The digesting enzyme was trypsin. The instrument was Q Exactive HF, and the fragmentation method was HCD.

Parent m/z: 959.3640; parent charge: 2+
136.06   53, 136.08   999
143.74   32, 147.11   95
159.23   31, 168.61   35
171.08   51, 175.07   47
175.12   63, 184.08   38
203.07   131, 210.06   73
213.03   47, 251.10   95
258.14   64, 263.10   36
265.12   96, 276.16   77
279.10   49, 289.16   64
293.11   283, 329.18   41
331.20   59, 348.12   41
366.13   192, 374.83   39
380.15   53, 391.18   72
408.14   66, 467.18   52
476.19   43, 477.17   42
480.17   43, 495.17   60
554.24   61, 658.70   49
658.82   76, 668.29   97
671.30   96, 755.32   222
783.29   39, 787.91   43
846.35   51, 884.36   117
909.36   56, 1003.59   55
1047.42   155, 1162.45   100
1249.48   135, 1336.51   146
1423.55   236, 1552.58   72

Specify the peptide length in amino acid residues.
Peptide length = 16 residues.

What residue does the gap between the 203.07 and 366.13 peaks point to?
The gap amounts to 163.06; the matching residue is tyrosine (Y) at residue mass 163.06.

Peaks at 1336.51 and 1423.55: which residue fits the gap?
Measured gap 87.04 versus residue mass 87.03: a match to serine (S).

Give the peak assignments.
147.11 -> y1 | 276.16 -> y2 | 391.18 -> y3 | 554.24 -> y4 | 668.29 -> y5 | 755.32 -> y6 | 884.36 -> y7 | 1047.42 -> y8 | 1162.45 -> y9 | 1249.48 -> y10 | 1336.51 -> y11 | 1423.55 -> y12 | 1552.58 -> y13 | 203.07 -> b2 | 366.13 -> b3 | 495.17 -> b4 | 258.14 -> y2-H2O | 348.12 -> b3-H2O | 477.17 -> b4-H2O | 175.07 -> a2 | 467.18 -> a4 | 251.10 -> int. DY-CO | 265.12 -> int. YE-CO | 279.10 -> int. DY | 293.11 -> int. YE | 380.15 -> int. YES | 408.14 -> int. DYE | 136.08 -> imm. Y

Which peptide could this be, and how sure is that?
SDYESSSDYESNYDEK
Probability correct: 99%
Not ruled out: -

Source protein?
Vitellogenin-4 (vit-4, P18947, Caenorhabditis elegans), residues 1498 to 1513; it is shared, with other genes numbering 1.

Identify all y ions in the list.
y1, y2, y3, y4, y5, y6, y7, y8, y9, y10, y11, y12 and y13.

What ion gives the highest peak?
m/z 136.08 corresponds to imm. Y, i.e. the immonium ion of tyrosine.